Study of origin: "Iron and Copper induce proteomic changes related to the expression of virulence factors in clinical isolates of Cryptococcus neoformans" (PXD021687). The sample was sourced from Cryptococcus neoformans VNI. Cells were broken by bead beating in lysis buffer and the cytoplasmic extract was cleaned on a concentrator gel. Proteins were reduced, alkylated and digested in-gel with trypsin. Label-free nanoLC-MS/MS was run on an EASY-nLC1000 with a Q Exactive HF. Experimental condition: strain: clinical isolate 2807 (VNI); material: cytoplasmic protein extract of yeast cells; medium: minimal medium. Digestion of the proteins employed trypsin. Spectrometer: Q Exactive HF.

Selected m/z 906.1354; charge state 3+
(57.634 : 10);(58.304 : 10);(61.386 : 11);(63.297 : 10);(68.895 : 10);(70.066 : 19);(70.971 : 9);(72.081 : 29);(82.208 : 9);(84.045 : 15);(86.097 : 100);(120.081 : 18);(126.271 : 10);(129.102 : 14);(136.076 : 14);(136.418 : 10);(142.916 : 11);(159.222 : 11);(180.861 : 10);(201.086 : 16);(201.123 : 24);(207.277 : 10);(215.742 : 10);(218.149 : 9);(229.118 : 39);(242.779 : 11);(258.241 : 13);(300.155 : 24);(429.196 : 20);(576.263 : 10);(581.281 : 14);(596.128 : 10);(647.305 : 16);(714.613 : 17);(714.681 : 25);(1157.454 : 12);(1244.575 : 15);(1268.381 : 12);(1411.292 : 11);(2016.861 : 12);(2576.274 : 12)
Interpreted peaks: immonium V at 72.081, immonium E-H2O at 84.045, immonium L/I at 86.097, immonium F at 120.081, immonium Y at 136.076, AE internal at 201.086, a2 at 201.123, b2 at 229.118, b3 at 300.155, b4 at 429.196, b5 at 576.263, b6 at 647.305
Best candidate: DLAEFALANAIYTALVEGHAAEISAR - 60%
Observed mass: 2715.384 Da